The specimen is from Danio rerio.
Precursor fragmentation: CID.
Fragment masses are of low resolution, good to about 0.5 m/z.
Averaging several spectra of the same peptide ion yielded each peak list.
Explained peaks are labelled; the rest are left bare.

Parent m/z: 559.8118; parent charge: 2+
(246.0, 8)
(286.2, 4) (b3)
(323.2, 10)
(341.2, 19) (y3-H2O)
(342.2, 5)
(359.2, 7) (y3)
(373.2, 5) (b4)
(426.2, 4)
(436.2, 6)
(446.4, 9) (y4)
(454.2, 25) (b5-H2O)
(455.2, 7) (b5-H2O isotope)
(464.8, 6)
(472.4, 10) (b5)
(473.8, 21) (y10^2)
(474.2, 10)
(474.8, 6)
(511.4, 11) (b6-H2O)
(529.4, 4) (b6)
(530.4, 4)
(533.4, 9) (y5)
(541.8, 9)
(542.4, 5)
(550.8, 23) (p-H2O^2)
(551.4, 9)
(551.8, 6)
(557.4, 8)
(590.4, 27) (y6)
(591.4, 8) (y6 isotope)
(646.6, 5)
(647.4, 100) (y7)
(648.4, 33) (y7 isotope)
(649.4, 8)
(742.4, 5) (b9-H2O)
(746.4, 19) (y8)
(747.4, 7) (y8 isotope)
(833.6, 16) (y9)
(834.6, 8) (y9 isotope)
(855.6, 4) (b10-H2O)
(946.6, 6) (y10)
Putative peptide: TALSVGGSSIAR - firm
Modifications: none
Elemental formula: C46H83N15O17
Calculated monoisotopic mass: 1117.6091 Da
Share of listed intensity explained: 78%